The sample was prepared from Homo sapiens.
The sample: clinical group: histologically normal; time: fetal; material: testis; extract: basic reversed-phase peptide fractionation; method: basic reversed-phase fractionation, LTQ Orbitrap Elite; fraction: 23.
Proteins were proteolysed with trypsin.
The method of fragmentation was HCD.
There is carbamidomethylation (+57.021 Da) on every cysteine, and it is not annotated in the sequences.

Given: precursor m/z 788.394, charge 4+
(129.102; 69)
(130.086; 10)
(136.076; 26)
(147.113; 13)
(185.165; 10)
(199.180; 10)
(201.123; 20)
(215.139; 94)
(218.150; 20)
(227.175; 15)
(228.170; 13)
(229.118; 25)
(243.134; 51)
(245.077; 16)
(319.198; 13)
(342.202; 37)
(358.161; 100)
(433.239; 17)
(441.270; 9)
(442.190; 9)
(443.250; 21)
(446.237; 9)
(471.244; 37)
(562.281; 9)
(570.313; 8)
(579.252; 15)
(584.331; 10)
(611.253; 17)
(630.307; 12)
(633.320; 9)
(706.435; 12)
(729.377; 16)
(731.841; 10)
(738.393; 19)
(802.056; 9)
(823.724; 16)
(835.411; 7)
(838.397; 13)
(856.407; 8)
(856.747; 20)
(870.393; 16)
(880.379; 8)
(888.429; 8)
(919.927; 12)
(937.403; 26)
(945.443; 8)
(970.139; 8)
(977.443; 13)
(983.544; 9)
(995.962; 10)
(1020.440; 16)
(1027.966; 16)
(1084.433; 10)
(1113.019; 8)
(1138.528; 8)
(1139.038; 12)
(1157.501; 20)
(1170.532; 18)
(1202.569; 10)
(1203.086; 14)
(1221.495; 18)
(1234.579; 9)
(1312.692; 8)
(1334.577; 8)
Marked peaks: 147.113: y1 +K, 218.150: y2 +A, 319.198: y3 +T, 433.239: y4 +N, 562.281: y5 +E, 633.320: y6 +A, 880.379: y8 +SC, 937.403: y9 +G, 1084.433: y10 +M(+15.99), 1221.495: y11 +H, 611.253: y11 2+, 1334.577: y12 +I, 731.841: y13 2+ +K, 870.393: y15 2+ +YN, 919.927: y16 2+ +V, 977.443: y17 2+ +D, 1027.966: y18 2+ +T, 1113.019: y20 2+ +GL, 1170.532: y21 2+ +D, 1234.579: y22 2+ +K, 856.407: y23 3+ +V, 970.139: y26 3+ +DLI, 243.134: b2 +LE, 358.161: b3 +D, 471.244: b4 +L, 584.331: b5 +I, 983.544: b9, 1312.692: b12 +LTD, 129.102: y1-H2O, 130.086: y1-NH3, 201.123: y2-NH3, 1020.440: y10-CH4SO, 1157.501: y11-CH4SO, 579.252: y11-CH4SO 2+, 838.397: y15-CH4SO 2+, 945.443: y17-CH4SO 2+, 995.962: y18-CH4SO 2+, 1138.528: y21-CH4SO 2+, 215.139: a2, 443.250: a4, 199.180: LI-CO internal, 227.175: LI internal, 228.170: VK internal, 229.118: DL internal, 245.077: ED internal, 342.202: DLI internal, 441.270: DLIV internal, 136.076: Y immonium, 856.747: y23 3+ isotope, 1139.038: y21-CH4SO 2+ isotope
Assignment: LEDLIVKDGLTDVYNKIHM(+15.99)GSCAENTAK - secure, 99%
PTMs: oxidation on M19; Formula: C134H220N36O47S2; Theoretical neutral mass: 3149.5373 Da; Bonds covered: 24 of 27; Source protein: Acetyl-CoA acetyltransferase, mitochondrial (ACAT1, P24752); Organism: Homo sapiens; Order taken from the database: L1-E2, Y14-N15, S21-C22